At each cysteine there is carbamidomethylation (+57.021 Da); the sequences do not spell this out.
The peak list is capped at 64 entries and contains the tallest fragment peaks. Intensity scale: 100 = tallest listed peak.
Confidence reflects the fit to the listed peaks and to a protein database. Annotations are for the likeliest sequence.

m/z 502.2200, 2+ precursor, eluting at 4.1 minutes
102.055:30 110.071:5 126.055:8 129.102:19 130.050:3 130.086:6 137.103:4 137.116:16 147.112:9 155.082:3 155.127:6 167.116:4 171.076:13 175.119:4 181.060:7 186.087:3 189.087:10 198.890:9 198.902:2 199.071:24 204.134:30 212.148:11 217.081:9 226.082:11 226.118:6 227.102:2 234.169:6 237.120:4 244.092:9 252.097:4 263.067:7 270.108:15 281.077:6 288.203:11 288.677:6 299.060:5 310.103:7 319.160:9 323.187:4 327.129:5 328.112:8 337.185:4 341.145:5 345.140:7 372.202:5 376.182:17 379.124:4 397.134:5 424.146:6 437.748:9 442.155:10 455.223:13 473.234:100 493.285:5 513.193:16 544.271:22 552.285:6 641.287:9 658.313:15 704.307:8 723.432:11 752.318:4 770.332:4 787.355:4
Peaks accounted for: y1 at 147.112; y2 at 204.134; y3 at 319.160; y4 at 376.182; y5 at 473.234; y5^2 at 237.120; y6 at 544.271; y7 at 658.313; y8 at 787.355; b2 at 217.081; y1-H2O at 129.102; y1-NH3 at 130.086; y5-H2O at 455.223; y7-NH3 at 641.287; y8-NH3 at 770.332; b2-H2O at 199.071; b3-H2O at 328.112; b4-H2O at 442.155; b5-H2O at 513.193; a1 at 102.055; a2 at 189.087; internal-PG at 155.082; internal-NA at 186.087; internal-EN-H2O at 226.082; internal-APG at 226.118; internal-EN at 244.092; internal-PGD at 270.108; internal-PGDG at 327.129; internal-APGD at 341.145
Ranking:
1. ESENAPGDGK: 99%
Monoisotopic mass: 1002.4254 Da
Precursor mass error: +0.0 ppm
Share of listed intensity explained: 65%
Species: Homo sapiens
Stretches of unproven order: E1-S2

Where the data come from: Source species: Homo sapiens. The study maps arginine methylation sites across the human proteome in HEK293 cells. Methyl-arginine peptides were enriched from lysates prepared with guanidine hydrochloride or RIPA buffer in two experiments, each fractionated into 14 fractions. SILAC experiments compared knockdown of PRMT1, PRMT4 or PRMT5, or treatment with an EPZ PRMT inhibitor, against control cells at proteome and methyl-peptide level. Conditions of this sample: strain: HEK293; material: cells; extract: total proteome; method: SILAC labelling; fraction: 04. The digesting enzyme was trypsin. The fragments were produced by HCD.